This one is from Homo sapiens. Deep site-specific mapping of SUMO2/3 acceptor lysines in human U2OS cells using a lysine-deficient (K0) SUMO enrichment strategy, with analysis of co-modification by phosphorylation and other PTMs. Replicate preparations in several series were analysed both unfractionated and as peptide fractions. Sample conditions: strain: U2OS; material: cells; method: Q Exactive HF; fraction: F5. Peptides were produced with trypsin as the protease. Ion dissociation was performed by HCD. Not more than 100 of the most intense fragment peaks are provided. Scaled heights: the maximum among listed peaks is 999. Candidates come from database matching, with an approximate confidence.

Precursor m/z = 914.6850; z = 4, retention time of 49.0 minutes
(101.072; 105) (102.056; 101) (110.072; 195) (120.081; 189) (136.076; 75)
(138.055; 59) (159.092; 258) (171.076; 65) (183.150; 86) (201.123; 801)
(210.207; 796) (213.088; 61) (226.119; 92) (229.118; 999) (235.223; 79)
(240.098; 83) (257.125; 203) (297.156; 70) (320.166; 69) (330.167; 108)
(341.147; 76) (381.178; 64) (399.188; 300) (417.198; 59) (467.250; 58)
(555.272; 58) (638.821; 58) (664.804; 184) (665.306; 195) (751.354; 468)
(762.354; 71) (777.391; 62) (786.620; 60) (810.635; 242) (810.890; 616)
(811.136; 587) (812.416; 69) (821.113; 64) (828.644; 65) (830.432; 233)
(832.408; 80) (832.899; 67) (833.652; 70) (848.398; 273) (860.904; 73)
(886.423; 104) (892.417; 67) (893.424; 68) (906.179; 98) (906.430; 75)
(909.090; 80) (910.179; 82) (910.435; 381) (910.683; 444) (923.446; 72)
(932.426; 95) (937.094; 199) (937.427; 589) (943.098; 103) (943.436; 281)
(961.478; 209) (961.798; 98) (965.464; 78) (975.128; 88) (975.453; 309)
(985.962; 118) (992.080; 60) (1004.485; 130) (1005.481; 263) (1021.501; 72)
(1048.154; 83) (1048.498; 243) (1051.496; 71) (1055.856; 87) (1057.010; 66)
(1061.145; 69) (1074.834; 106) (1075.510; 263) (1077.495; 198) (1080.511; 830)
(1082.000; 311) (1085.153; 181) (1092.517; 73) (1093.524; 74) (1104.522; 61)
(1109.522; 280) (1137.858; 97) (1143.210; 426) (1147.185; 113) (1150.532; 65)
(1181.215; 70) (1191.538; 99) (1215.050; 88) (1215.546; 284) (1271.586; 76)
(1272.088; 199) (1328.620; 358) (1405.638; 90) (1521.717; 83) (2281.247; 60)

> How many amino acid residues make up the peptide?
A total of 33 residues.

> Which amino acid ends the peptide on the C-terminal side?
Arginine, symbol R.

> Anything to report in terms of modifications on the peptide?
Yes. Modification(s): carbamidomethylation on C25.

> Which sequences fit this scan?
VETSPMENLLIEHPSMSVYAVHNSC(cam)PGLSEATR (very high, 99%)

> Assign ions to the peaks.
102.056 is immonium E; 110.072 is immonium H; 136.076 is immonium Y; 201.123 is a2; 229.118 is b2; 330.167 is b3; 399.188 is b4-H2O; 417.198 is b4; 664.804 is y12++; 665.306 is y12++ 13C; 812.416 is y8-H2O; 830.432 is y8; 910.179 is p-H2O++++; 910.435 is p-NH3++++; 910.683 is p-NH3++++ 13C; 923.446 is y25+++; 961.478 is y26+++; 975.128 is b26+++; 1004.485 is y27+++; 1048.154 is y28+++; 1048.498 is y28+++ 13C; 1077.495 is y10; 1080.511 is y29+++; 1082.000 is y20++; 1109.522 is y30+++; 1143.210 is y31+++; 1150.532 is y21++; 1191.538 is y11; 1215.050 is y22++; 1271.586 is y23++; 1272.088 is y23++ 13C; 1328.620 is y12

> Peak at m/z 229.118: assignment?
m/z 229.118, ion b2, the first 2 residues (VE), charge 1+.

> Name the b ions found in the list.
b2, b3, b4 and b26.

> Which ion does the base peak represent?
The m/z 229.118 peak is b2, meaning the first 2 residues (VE), charge 1+.